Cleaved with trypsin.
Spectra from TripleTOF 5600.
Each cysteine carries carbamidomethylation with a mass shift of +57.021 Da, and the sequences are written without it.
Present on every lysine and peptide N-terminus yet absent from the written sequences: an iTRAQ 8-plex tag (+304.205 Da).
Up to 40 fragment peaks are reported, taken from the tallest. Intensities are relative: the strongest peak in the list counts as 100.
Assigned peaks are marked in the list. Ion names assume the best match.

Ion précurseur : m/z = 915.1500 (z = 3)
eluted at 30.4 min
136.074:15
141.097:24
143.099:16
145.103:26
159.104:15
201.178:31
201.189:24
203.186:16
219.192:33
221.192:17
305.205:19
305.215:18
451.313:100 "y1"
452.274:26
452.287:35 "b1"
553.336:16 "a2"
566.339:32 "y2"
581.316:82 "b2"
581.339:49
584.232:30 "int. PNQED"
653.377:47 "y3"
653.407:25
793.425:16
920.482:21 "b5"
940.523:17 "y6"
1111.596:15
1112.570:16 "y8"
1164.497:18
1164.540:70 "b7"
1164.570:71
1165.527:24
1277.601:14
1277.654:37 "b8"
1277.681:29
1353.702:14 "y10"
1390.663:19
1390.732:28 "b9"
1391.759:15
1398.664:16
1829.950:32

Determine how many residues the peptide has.
Residue count: 19.

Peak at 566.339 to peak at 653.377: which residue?
The separation is 87.038, consistent with serine (S) at residue mass 87.032.

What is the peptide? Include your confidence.
FEPNQEDLILQGDSSISN(+0.98)K
Certainty: 99%

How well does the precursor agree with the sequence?
The theoretical value, m/z 915.1464, yields a relative error of +3.9 ppm.